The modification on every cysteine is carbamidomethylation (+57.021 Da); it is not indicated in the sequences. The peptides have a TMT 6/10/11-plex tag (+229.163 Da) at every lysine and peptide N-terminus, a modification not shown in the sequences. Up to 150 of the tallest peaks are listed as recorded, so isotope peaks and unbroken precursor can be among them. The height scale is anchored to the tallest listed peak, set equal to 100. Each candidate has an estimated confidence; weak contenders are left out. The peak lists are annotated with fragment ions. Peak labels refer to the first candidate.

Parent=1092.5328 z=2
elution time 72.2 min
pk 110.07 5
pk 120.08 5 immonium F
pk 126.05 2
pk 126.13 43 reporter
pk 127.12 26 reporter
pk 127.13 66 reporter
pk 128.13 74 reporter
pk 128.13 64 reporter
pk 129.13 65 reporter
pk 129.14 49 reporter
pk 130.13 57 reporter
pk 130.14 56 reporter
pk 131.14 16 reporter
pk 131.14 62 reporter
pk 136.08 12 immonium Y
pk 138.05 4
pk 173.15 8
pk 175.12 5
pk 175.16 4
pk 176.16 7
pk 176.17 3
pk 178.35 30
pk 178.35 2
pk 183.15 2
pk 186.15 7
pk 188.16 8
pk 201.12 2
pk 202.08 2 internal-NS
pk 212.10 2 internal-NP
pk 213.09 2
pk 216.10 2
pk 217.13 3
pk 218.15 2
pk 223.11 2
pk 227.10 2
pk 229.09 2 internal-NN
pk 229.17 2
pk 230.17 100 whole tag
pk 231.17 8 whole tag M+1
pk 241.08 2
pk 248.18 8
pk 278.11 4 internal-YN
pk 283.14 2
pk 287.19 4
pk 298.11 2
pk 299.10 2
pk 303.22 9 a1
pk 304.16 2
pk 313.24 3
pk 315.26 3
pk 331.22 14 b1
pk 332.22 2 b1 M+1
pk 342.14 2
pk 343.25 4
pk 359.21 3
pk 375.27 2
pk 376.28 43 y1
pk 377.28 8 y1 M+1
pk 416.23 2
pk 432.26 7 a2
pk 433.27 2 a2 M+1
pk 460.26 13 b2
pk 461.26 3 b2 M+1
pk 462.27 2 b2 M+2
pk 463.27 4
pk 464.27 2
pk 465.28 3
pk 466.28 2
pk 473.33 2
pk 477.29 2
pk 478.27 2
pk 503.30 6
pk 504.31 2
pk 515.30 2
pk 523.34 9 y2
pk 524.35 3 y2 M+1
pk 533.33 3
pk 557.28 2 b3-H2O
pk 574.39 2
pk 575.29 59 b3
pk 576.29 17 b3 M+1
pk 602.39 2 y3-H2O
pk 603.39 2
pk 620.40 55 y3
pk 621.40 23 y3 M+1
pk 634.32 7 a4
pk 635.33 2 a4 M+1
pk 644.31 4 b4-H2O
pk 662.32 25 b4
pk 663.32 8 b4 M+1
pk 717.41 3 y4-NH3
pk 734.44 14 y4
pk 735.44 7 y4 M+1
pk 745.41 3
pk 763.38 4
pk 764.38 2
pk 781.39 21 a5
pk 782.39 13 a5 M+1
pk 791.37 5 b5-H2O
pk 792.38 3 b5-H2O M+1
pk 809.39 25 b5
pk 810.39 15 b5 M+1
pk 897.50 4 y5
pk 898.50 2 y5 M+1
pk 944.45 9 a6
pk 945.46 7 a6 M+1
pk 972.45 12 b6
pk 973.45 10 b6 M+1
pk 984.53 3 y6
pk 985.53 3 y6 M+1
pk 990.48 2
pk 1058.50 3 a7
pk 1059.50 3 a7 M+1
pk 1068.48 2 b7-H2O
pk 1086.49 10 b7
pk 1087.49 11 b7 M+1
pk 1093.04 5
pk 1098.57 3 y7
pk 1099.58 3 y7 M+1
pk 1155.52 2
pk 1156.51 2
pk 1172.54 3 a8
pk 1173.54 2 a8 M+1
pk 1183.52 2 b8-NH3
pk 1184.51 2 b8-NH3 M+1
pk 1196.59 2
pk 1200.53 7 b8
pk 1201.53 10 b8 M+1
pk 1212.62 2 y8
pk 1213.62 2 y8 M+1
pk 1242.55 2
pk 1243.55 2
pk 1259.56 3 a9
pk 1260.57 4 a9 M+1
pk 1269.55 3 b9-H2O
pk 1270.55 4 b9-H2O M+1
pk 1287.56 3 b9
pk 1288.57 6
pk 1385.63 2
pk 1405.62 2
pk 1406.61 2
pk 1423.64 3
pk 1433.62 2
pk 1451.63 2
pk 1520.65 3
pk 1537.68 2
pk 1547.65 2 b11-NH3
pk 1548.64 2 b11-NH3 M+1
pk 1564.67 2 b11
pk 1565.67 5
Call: TEDSFYNNSYNPFK
Confidence in the match: 99%
Modifications: only the fixed ones; Molecular formula: C94[13C]8H144N20[15N]2O31; Matched intensity: 85%; Bonds covered: 13 of 13; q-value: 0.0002; Protein: EH domain-binding protein 1 (EHBP1, Q8NDI1); Organism: Homo sapiens; Neutral mass: 2183.051 Da; Stretches of unproven order: none

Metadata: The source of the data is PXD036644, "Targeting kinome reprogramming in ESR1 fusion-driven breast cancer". The study's record names Homo sapiens and Mus musculus. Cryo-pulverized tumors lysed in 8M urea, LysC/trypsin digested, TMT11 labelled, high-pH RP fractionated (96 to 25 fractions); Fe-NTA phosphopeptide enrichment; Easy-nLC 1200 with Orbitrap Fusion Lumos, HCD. Experimental condition: material: patient-derived xenograft tumor; clinical group: ER-positive breast cancer; fraction: 04. Proteins were cut into peptides with trypsin. The data were collected using HCD fragmentation.